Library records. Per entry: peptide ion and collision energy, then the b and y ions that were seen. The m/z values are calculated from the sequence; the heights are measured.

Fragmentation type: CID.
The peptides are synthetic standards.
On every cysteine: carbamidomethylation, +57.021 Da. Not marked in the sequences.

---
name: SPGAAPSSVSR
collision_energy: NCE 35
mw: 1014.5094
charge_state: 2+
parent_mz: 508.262
mz_array: [928.485, 841.405, 831.432, 774.410, 754.373, 703.373, 655.305, 632.336, 568.273, 535.283, 481.241, 464.746, 448.251, 416.220, 387.709, 384.188, 361.219, 352.190, 316.672, 313.151, 268.145, 262.151, 242.114, 185.092, 175.119]
intensity_array: [1, 1, 15, 5, 1, 40, 1, 100, 1, 2, 1, 19, 1, 1, 1, 38, 1, 3, 8, 15, 1, 1, 8, 3, 1]
label: ["y10", "b10", "y9", "y8", "b9", "y7", "b8", "y6", "b7", "y5", "b6", "y10^2", "y4", "y9^2", "y8^2", "b5", "y3", "y7^2", "y6^2", "b4", "y5^2", "y2", "b3", "b2", "y1"]

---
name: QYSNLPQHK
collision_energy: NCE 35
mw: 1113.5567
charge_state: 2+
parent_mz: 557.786
mz_array: [986.505, 968.458, 831.400, 823.442, 736.410, 703.341, 622.367, 606.288, 509.283, 493.756, 493.204, 484.733, 412.230, 412.225, 379.161, 368.709, 292.129, 284.172, 255.145]
intensity_array: [4, 12, 3, 42, 18, 2, 10, 14, 100, 13, 12, 12, 13, 13, 6, 2, 9, 7, 1]
label: ["y8", "b8", "b7", "y7", "y6", "b6", "y5", "b5", "y4", "y8^2", "b4", "b8^2", "y3", "y7^2", "b3", "y6^2", "b2", "y2", "y4^2"]

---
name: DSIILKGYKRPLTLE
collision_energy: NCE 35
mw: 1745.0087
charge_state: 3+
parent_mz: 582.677
mz_array: [1384.831, 1317.789, 1271.747, 1204.705, 1174.694, 1076.610, 1019.588, 1018.593, 890.498, 856.525, 815.998, 799.985, 772.482, 743.443, 728.430, 727.435, 715.940, 692.919, 670.413, 659.398, 636.377, 602.856, 587.851, 572.329, 542.318, 509.800, 475.276, 445.753, 429.234, 428.766, 364.719, 364.221, 335.710, 316.150, 261.145, 203.066]
intensity_array: [1, 1, 1, 1, 1, 4, 1, 1, 1, 2, 2, 94, 45, 50, 5, 2, 100, 8, 2, 32, 1, 11, 2, 3, 3, 4, 1, 1, 7, 1, 1, 1, 1, 8, 6, 3]
label: ["b12", "y11", "b11", "y10", "b10", "y9", "y8", "b9", "b8", "y7", "y14^2", "b14^2", "y13^2", "b13^2", "y6", "b7", "y12^2", "b12^2", "b6", "y11^2", "b11^2", "y10^2", "b10^2", "y5", "b5", "b9^2", "y4", "b8^2", "b4", "y7^2", "y6^2", "b7^2", "b6^2", "b3", "y2", "b2"]

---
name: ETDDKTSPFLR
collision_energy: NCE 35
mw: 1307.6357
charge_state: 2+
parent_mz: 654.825
mz_array: [1179.600, 1134.531, 1078.553, 1021.447, 963.526, 874.379, 848.499, 777.326, 720.404, 690.294, 619.356, 590.304, 589.246, 567.769, 539.780, 532.324, 511.227, 482.267, 461.151, 435.271, 424.753, 389.167, 346.124, 310.182, 295.127, 288.203, 231.098]
intensity_array: [1, 5, 5, 1, 11, 1, 27, 5, 100, 6, 69, 27, 7, 1, 24, 43, 1, 38, 7, 2, 22, 1, 1, 3, 1, 2, 2]
label: ["y10", "b10", "y9", "b9", "y8", "b8", "y7", "b7", "y6", "b6", "y5", "y10^2", "b5", "b10^2", "y9^2", "y4", "b9^2", "y8^2", "b4", "y3", "y7^2", "b7^2", "b3", "y5^2", "b5^2", "y2", "b2"]

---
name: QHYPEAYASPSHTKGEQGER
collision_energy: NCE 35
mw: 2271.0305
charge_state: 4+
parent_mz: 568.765
mz_array: [1049.467, 1047.453, 1041.507, 1003.964, 960.421, 956.435, 922.432, 904.448, 889.384, 827.884, 809.384, 803.401, 799.373, 773.866, 726.321, 715.331, 699.980, 692.334, 684.802, 675.306, 656.966, 656.816, 655.283, 615.290, 613.300, 552.258, 539.925, 533.251, 526.241, 524.230, 521.257, 516.246, 490.553, 489.242, 480.714, 461.892, 456.870, 452.728, 445.196, 438.213, 429.188, 409.202, 402.204, 363.664, 361.183, 347.841, 338.156, 328.145, 304.162, 302.154, 266.125, 263.624, 245.124, 215.098, 181.095, 175.119]
intensity_array: [1, 1, 1, 1, 1, 1, 1, 1, 2, 1, 12, 1, 1, 25, 4, 1, 1, 74, 1, 4, 79, 79, 1, 74, 100, 1, 11, 2, 2, 3, 7, 29, 2, 4, 6, 20, 1, 3, 4, 29, 2, 40, 1, 1, 1, 2, 1, 1, 1, 1, 1, 1, 1, 1, 1, 2]
label: ["b19^2", "b9", "y9", "y18^2", "b8", "b17^2", "y17^2", "y8", "b7", "b15^2", "y15^2", "y7", "b14^2", "y14^2", "b6", "y19^3", "b19^3", "y13^2", "b12^2", "y6", "b18^3", "y12^2", "b5", "y17^3", "y11^2", "b15^3", "y15^3", "b14^3", "b4", "b9^2", "y9^2", "y14^3", "b13^3", "y4", "b8^2", "y13^3", "b12^3", "y8^2", "b7^2", "y12^3", "b3", "y11^3", "y7^2", "b6^2", "y3", "y9^3", "y6^2", "b5^2", "y2", "y8^3", "b2", "b4^2", "y4^2", "b3^2", "y3^2", "y1"]

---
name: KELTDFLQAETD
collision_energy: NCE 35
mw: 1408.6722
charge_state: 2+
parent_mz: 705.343
mz_array: [1281.584, 1276.642, 1175.594, 1152.542, 1046.552, 1039.458, 975.515, 938.410, 847.456, 823.383, 734.372, 676.315, 638.825, 588.301, 587.304, 563.231, 523.779, 488.261, 472.277, 435.172, 424.232, 371.229, 364.135, 258.145, 235.092]
intensity_array: [1, 1, 69, 2, 36, 8, 68, 6, 52, 14, 24, 23, 100, 30, 17, 28, 3, 1, 8, 12, 1, 6, 7, 1, 25]
label: ["y11", "b11", "b10", "y10", "b9", "y9", "b8", "y8", "b7", "y7", "b6", "y6", "b11^2", "b10^2", "b5", "y5", "b9^2", "b8^2", "b4", "y4", "b7^2", "b3", "y3", "b2", "y2"]

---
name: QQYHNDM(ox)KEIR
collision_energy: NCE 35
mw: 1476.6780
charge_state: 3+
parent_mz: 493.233
mz_array: [933.352, 921.446, 807.403, 786.317, 692.376, 675.317, 671.290, 652.290, 611.288, 595.748, 557.247, 545.341, 531.227, 529.756, 461.227, 420.188, 417.246, 404.205, 393.662, 346.692, 336.148, 288.203, 273.174, 257.124, 209.126, 175.119]
intensity_array: [1, 1, 1, 6, 3, 2, 1, 4, 22, 2, 1, 2, 2, 11, 17, 2, 6, 4, 1, 100, 1, 7, 1, 2, 1, 2]
label: ["b7", "y7", "y6", "b6", "y5", "y10^2", "b5", "b10^2", "y9^2", "b9^2", "b4", "y4", "b8^2", "y8^2", "y7^2", "b3", "y3", "y6^2", "b6^2", "y5^2", "b5^2", "y2", "y4^2", "b2", "y3^2", "y1"]

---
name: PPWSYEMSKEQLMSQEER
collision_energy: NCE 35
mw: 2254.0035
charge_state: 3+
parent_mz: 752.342
mz_array: [1476.683, 1364.647, 1363.599, 1277.615, 1235.540, 1149.521, 1106.498, 1079.483, 1040.953, 1030.956, 1020.478, 978.403, 976.432, 937.917, 894.401, 892.419, 891.371, 847.881, 812.869, 804.365, 779.335, 760.330, 738.845, 682.303, 648.295, 639.311, 631.287, 618.274, 575.264, 561.263, 468.224, 433.204, 390.171, 381.192, 304.162, 281.135, 217.106]
intensity_array: [1, 1, 1, 3, 8, 24, 19, 16, 16, 31, 41, 31, 14, 27, 24, 82, 34, 17, 10, 19, 100, 28, 22, 41, 70, 54, 33, 27, 9, 20, 14, 17, 17, 7, 9, 4, 2]
label: ["b12", "y11", "b11", "y10", "b10", "y9", "b9", "y17^2", "b17^2", "y16^2", "y8", "b8", "b16^2", "y15^2", "y14^2", "y7", "b7", "b14^2", "y13^2", "b13^2", "y6", "b6", "b12^2", "b11^2", "y5", "y10^2", "b5", "b10^2", "y9^2", "y4", "b4", "y3", "y6^2", "b3", "y2", "y4^2", "y3^2"]

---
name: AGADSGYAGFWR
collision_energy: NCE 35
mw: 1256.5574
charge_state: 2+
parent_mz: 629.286
mz_array: [1186.528, 1129.506, 1083.453, 1058.469, 943.442, 897.374, 856.410, 799.389, 750.305, 693.284, 636.325, 622.247, 565.288, 565.257, 529.738, 508.267, 472.225, 459.183, 428.709, 402.162, 400.198, 361.198, 315.130, 200.103]
intensity_array: [1, 1, 11, 17, 56, 18, 74, 35, 8, 37, 73, 22, 100, 100, 3, 19, 2, 9, 1, 17, 1, 37, 19, 4]
label: ["y11", "y10", "b11", "y9", "y8", "b10", "y7", "y6", "b9", "b8", "y5", "b7", "y4", "y10^2", "y9^2", "y3", "y8^2", "b6", "y7^2", "b5", "y6^2", "y2", "b4", "b3"]

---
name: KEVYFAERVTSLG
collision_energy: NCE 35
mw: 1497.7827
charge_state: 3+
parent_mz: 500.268
mz_array: [867.425, 832.452, 761.415, 738.382, 712.383, 685.851, 667.345, 655.841, 632.373, 621.330, 612.325, 571.796, 561.801, 520.277, 512.267, 434.216, 416.730, 381.211, 377.203, 369.695, 357.213, 334.176, 276.155, 258.145, 189.123, 179.110]
intensity_array: [1, 1, 1, 1, 82, 1, 2, 100, 1, 1, 65, 1, 17, 1, 5, 2, 1, 1, 3, 2, 1, 1, 14, 1, 4, 1]
label: ["b7", "y8", "y7", "b6", "b12^2", "y12^2", "b5", "b11^2", "y6", "y11^2", "b10^2", "y10^2", "b9^2", "b4", "b8^2", "b7^2", "y8^2", "y7^2", "y4", "b6^2", "b3", "b5^2", "y3", "b2", "y2", "b3^2"]

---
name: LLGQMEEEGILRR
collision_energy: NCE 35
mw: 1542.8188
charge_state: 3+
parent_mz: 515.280
mz_array: [1213.613, 1100.529, 1001.537, 987.445, 930.424, 872.495, 801.381, 743.452, 715.875, 685.361, 672.339, 659.333, 630.822, 614.410, 566.793, 557.388, 543.296, 501.272, 444.304, 436.751, 412.255, 372.230, 331.220, 307.708, 284.197, 279.198, 227.175, 222.656, 175.119]
intensity_array: [1, 1, 1, 1, 1, 1, 1, 1, 10, 1, 1, 100, 2, 1, 3, 1, 1, 1, 1, 1, 1, 1, 1, 1, 1, 1, 4, 1, 1]
label: ["b11", "b10", "y8", "b9", "b8", "y7", "b7", "y6", "y12^2", "b12^2", "b6", "y11^2", "y10^2", "y5", "y9^2", "y4", "b5", "y8^2", "y3", "y7^2", "b4", "y6^2", "y2", "y5^2", "b3", "y4^2", "b2", "y3^2", "y1"]

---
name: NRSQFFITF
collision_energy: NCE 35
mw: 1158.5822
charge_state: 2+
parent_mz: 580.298
mz_array: [994.510, 893.463, 889.445, 802.413, 780.379, 674.355, 633.310, 527.286, 523.277, 497.759, 486.242, 447.235, 380.218, 358.183, 271.151, 267.134, 166.086]
intensity_array: [12, 80, 3, 1, 18, 3, 12, 10, 1, 100, 5, 12, 10, 1, 2, 50, 3]
label: ["b8", "b7", "y7", "y6", "b6", "y5", "b5", "y4", "y8^2", "b8^2", "b4", "b7^2", "y3", "b3", "b2", "y2", "y1"]